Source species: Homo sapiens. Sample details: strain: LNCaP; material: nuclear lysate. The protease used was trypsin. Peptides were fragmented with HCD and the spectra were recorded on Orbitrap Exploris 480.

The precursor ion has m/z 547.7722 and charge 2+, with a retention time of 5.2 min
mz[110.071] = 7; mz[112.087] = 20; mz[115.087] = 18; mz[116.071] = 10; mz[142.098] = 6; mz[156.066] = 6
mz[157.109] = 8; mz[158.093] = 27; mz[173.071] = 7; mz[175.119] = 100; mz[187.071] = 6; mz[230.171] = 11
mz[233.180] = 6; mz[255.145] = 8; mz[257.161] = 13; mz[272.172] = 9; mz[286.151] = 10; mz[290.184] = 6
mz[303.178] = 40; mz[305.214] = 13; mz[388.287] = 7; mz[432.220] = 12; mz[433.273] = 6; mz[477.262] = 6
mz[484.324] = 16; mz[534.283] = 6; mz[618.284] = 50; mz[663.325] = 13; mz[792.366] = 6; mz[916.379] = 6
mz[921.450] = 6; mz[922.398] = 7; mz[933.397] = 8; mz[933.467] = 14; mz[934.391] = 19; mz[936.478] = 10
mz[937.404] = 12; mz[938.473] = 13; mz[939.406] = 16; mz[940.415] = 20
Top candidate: (tmtpro)-GDGEEQR
Conf.: near certain
Mods: a TMTpro tag on the N-terminus
Molecular formula: C37[13C]7H72N12[15N]2O18
Calculated mass: 1093.5325 Da
Error: -2.4 ppm
Matched intensity: 54%
Precursor neutral mass: 1093.530 Da
Order taken from the database: G1-D2
What each peak is:
112.09,immonium R-NH3
157.11,y1-H2O
158.09,y1-NH3
175.12,y1
187.07,internal GE
286.15,y2-NH3
303.18,y2
305.21,whole tag
432.22,y3
477.26,b2
534.28,b3
618.28,y5
663.33,b4
792.37,b5